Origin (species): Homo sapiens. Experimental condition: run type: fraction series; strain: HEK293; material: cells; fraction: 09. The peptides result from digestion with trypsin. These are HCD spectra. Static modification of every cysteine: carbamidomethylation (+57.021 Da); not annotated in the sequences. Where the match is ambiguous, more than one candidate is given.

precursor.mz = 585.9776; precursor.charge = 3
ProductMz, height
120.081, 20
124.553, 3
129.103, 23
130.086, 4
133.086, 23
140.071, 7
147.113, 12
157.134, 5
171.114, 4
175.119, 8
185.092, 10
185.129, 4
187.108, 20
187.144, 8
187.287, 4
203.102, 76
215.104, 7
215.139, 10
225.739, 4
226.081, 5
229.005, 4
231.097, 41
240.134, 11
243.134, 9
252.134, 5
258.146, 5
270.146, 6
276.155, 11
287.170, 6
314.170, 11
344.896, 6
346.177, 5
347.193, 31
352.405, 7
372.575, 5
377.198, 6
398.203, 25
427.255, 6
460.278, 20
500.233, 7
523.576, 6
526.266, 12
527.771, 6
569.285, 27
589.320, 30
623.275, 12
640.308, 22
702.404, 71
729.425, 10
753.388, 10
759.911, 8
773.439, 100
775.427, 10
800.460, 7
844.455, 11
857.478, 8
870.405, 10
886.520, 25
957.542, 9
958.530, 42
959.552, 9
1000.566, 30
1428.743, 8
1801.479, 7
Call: TEPTAQQNLALQ[Deamidated]LAEK (prob. 99%)
Modified residues: deamidation on Q12; Chemical formula: C75H126N20O28; Calculated mass: 1754.9050 Da; Error: +3.4 ppm; Cleavages seen: 11 of 15; Precursor neutral mass: 1754.911 Da; Order not fixed by the main ion series: T1-E2, P3-A5
Peak labels: 129.10: y1-H2O, 130.09: y1-NH3, 147.11: y1, 157.13: int(LA-CO), 185.13: int(LA), 203.10: a2, 215.14: int(LQ[Deamidated]-CO), 231.10: b2, 243.13: int(LQ[Deamidated]), 252.13: int(PTA-H2O), 258.15: y2-H2O, 270.15: int(PTA), 276.16: y2, 314.17: int(ALQ[Deamidated]), 347.19: y3, 398.20: int(PTAQ), 427.26: int(LALQ[Deamidated]), 460.28: y4, 500.23: b5, 589.32: y5, 640.31: int(PTAQQN), 702.40: y6, 773.44: y7, 870.41: b8, 886.52: y8, 1000.57: y9